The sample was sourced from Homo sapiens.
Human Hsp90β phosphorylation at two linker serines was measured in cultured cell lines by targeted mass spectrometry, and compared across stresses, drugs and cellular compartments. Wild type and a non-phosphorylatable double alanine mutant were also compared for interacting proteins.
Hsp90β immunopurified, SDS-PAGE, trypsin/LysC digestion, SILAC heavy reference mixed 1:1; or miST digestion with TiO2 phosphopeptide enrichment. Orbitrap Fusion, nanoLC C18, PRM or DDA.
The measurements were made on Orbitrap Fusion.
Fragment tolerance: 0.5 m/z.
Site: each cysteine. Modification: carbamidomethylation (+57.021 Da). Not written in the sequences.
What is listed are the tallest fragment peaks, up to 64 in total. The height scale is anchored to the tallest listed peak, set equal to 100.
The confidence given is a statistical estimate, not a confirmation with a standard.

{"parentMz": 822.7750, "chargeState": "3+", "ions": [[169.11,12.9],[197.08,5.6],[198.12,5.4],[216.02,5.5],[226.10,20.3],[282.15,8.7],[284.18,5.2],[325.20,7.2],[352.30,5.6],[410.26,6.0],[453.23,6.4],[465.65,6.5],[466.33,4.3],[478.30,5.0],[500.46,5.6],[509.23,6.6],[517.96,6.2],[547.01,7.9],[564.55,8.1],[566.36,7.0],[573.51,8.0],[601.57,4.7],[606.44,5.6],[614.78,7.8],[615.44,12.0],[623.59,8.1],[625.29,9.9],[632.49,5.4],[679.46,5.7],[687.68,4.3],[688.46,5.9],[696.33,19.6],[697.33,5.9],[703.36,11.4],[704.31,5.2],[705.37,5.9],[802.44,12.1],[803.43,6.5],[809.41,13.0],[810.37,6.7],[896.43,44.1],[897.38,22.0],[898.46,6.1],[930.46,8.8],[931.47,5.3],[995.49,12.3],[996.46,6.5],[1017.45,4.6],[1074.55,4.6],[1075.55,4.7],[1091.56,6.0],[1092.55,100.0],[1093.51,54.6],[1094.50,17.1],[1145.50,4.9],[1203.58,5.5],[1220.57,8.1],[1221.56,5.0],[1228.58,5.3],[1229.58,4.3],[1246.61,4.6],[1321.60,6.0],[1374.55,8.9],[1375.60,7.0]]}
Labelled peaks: {"1092.55": "y10", "1093.51": "y10 isotope", "896.43": "y8", "897.38": "y8 isotope", "226.10": "b2", "696.33": "y6", "809.41": "y7", "995.49": "y9", "802.44": "b7", "703.36": "b6", "625.29": "y5", "1374.55": "b12", "930.46": "b8", "282.15": "y2", "1220.57": "y11", "623.59": "b11(2+)", "573.51": "b10(2+)", "614.78": "b11-H2O(2+)", "325.20": "b3", "566.36": "b5", "1375.60": "b12 isotope", "810.37": "y7 isotope", "509.23": "b9(2+)", "996.46": "y9 isotope", "803.43": "b7 isotope", "453.23": "b4", "1321.60": "y12", "410.26": "y3", "697.33": "y6 isotope", "352.30": "b6(2+)", "1203.58": "y11-NH3", "1228.58": "b11-H2O", "931.47": "b8 isotope", "704.31": "b6 isotope", "1221.56": "y11 isotope", "1145.50": "b10", "1075.55": "y10-NH3", "1246.61": "b11", "1017.45": "b9", "1074.55": "y10-H2O"}
Peptide matches:
1) PQVQLHVQSQTQPVSLANTQPR(+10.01), near certain
Chemical formula: C99[13C]6H174N30[15N]4O34; Monoisotopic mass: 2465.3014 Da; Share of listed intensity explained: 76%; Bond coverage: 18 of 21; Order not fixed by the main ion series: P1-Q2, N18-T19, P21-R22